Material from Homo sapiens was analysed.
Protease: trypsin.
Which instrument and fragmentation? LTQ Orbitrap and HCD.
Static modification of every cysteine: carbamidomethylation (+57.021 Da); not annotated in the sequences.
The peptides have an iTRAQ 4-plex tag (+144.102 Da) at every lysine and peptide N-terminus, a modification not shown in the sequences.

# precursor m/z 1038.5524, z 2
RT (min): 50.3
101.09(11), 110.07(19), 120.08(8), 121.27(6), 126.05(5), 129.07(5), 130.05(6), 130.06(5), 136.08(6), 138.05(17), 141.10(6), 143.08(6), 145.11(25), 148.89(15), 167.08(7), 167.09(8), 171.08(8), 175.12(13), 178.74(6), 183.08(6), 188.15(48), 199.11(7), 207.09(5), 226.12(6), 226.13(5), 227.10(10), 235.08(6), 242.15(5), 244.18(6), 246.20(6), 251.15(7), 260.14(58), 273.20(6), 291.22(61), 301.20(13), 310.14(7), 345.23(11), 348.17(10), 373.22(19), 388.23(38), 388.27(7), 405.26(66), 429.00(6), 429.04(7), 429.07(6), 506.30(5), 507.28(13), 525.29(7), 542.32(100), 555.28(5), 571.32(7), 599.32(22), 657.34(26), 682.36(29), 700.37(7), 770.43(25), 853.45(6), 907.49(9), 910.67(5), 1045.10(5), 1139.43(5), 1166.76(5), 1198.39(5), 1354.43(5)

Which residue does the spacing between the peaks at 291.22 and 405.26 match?
They sit 114.04 apart, and that matches asparagine (N) (residue mass 114.04).

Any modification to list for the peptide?
None to report.

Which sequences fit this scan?
DLPETLNELHLDHNK
Match confidence: 99%
Other possibilities: none

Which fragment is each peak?
542.32 = y3, 405.26 = y2, 291.22 = y1, 260.14 = b1, 388.23 = y2-NH3, 682.36 = b5-H2O, 657.34 = y4, 770.43 = y5, 145.11 = whole tag, 599.32 = b4, 373.22 = b2, 110.07 = Imm-H, 345.23 = a2, 227.10 = int. PE, 907.49 = y6, 251.15 = int. LH, 700.37 = b5, 525.29 = y3-NH3, 199.11 = int. PE-CO, 571.32 = a4, 555.28 = int. PETLN